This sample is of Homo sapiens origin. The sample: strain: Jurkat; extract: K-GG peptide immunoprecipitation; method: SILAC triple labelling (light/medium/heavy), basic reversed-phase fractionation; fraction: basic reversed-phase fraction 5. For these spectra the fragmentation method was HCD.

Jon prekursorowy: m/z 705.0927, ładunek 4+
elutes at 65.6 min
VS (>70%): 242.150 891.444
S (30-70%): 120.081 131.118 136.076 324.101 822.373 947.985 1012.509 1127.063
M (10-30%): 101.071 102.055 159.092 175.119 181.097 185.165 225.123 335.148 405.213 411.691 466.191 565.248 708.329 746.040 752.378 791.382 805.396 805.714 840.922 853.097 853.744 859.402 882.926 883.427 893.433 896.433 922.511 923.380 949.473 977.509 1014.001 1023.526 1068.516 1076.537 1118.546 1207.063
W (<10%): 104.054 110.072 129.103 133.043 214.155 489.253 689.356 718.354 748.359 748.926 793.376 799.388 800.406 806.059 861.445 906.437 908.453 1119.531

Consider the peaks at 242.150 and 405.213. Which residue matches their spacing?
Subtraction gives 163.063, which matches the residue mass of tyrosine (Y) (163.063).

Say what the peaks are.
708.329 y5+, 822.373 y6+ +N, 411.691 y6++, 791.382 y12++, 840.922 y13++ +V, 891.444 y14++ +T, 947.985 y15++ +I, 1012.509 y16++ +E, 1076.537 y17++ +Q, 1127.063 y18++ +T, 1207.063 y19++ +C[Carbamidomethyl], 859.402 y20+++ +Y, 242.150 b2+ +IQ, 405.213 b3+ +Y, 565.248 b4+ +C[Carbamidomethyl], 882.926 y14-NH3++, 1118.546 y18-NH3++, 225.123 b2-NH3+, 214.155 a2+, 324.101 YC[Carbamidomethyl] internal, 101.071 imm(Q), 102.055 imm(E), 104.054 imm(M), 120.081 imm(F), 133.043 imm(C(cam)), 136.076 imm(Y), 883.427 y14-NH3++ 13C

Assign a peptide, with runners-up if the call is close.
IQYC[Carbamidomethyl]TQEITVFREDLVNKMC[Carbamidomethyl]RN
Confidence: 99%
Next best: none close

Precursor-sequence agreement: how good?
From the calculated m/z, 705.0925, an error of +0.3 ppm follows.

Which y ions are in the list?
y5, y6, y12, y13, y14, y15, y16, y17, y18, y19 and y20.

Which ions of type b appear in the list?
b2, b3 and b4.

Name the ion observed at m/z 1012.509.
Ion y16++ is the peak at m/z 1012.509: the last 16 residues (EITVFREDLVNKMCRN), charge 2+.